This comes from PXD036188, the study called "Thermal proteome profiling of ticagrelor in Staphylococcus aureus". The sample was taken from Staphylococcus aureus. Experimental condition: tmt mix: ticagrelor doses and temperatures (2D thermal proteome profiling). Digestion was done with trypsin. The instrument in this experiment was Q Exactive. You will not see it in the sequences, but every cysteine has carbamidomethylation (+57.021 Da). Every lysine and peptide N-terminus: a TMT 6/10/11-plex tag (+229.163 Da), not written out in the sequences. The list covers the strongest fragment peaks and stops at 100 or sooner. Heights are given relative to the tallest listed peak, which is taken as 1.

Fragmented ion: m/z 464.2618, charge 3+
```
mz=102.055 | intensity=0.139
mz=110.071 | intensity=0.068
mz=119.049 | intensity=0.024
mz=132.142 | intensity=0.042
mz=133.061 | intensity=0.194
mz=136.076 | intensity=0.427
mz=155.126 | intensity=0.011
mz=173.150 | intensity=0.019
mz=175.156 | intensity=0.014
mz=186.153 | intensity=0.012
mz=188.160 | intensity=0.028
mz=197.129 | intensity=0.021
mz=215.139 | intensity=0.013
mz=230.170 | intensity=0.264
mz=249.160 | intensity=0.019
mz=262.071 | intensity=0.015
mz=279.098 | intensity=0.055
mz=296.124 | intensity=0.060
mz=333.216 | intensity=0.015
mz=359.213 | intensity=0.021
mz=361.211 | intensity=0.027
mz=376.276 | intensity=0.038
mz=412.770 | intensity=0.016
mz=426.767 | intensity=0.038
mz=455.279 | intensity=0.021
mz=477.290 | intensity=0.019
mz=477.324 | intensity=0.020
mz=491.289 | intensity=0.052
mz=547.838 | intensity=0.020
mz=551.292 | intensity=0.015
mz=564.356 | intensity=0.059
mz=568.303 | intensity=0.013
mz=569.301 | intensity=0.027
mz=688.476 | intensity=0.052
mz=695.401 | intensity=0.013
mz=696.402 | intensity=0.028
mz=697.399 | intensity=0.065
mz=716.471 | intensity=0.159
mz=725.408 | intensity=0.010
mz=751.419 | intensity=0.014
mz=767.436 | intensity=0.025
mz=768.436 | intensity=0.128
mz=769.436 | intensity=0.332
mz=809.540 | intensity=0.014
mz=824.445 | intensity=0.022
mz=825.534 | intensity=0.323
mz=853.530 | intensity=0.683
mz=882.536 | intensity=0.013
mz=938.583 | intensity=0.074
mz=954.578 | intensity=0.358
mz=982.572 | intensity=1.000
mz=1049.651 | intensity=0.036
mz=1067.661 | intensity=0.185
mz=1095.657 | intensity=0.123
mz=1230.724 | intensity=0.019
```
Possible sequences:
#1 EKHEIYN: 99%
Mods: only the fixed ones; Precursor error: -1.6 ppm; Cleavages seen: 6 of 6; Species: Staphylococcus aureus; Neutral mass: 1389.764 Da; Order not fixed by the main ion series: none
Fragment matches:
| m/z | ion |
|---|---|
| 102.055 | immonium E |
| 110.071 | immonium H |
| 133.061 | y1 |
| 136.076 | immonium Y |
| 230.170 | intact tag |
| 279.098 | y2-NH3 |
| 296.124 | y2 |
| 359.213 | b1 |
| 688.476 | a2 |
| 716.471 | b2 |
| 825.534 | a3 |
| 853.530 | b3 |
| 954.578 | a4 |
| 982.572 | b4 |
| 1067.661 | a5 |
| 1095.657 | b5 |